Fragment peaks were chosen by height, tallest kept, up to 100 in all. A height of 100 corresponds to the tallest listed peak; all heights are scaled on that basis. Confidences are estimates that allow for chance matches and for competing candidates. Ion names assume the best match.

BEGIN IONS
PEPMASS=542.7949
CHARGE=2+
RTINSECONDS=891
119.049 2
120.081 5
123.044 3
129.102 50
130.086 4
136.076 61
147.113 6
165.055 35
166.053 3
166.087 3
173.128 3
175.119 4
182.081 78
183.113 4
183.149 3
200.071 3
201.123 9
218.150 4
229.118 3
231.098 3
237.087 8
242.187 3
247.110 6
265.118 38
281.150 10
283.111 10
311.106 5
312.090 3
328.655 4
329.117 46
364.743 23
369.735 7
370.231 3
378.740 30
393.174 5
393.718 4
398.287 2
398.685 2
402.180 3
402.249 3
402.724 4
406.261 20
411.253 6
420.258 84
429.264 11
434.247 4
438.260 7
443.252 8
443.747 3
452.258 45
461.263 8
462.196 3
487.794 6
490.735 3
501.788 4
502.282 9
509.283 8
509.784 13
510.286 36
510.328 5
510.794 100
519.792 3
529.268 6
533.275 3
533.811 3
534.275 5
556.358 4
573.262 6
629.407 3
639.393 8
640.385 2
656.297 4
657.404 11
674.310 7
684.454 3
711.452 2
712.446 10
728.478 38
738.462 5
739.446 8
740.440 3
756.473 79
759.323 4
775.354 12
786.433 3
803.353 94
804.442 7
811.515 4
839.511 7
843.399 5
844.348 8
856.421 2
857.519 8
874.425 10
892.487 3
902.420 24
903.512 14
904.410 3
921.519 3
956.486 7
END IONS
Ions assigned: {"136.076": "imm Y", "182.081": "y1", "242.187": "b2", "265.118": "y2-CH4SO", "311.106": "y2-H2O", "329.117": "y2", "369.735": "b7-H2O++", "370.231": "b7-NH3++", "378.740": "b7++", "398.287": "b3", "443.252": "b8-H2O++", "443.747": "b8-NH3++", "452.258": "b8++", "510.794": "p-CH4SO++", "556.358": "b5", "629.407": "a6", "639.393": "b6-H2O", "657.404": "b6", "728.478": "a7", "738.462": "b7-H2O", "739.446": "b7-NH3", "756.473": "b7", "839.511": "b8-CH4SO", "843.399": "y7", "892.487": "y8-CH4SO", "903.512": "b8", "956.486": "y8"}
ID: KLRASTVM[+15.9949]Y
Probability correct: 99%
Molecular formula: C47H81N13O14S; Theoretical neutral mass: 1083.5747 Da; Precursor mass error: +0.5 ppm; Explained intensity: 47%; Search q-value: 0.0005; Observed mass: 1083.575 Da
Likely also present: SEREATEVY [z=2] - y2 281.150, b5 573.262, b6 674.310, b7 803.353, b8 902.420

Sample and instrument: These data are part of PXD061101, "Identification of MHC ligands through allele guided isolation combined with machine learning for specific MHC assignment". In terms of species, the sample is from Homo sapiens. The study tests how the acetonitrile concentration used to elute MHC class I ligands from C18 cartridges changes which ligands are recovered, including modified peptides and allele-specific ligands. Immunoprecipitated MHC eluates from one cell line lysate were split and eluted with 5%, 20%, 35%, 50% acetonitrile or a sequential mix. The data also support a new MHC class I ligand prediction algorithm. Sample conditions: strain: LP-1; material: cell line MHC class I immunopeptides; extract: 35% acetonitrile C18 elution. There was no protease digestion in this experiment. For these measurements the instrument was Q Exactive and fragmentation was done by HCD.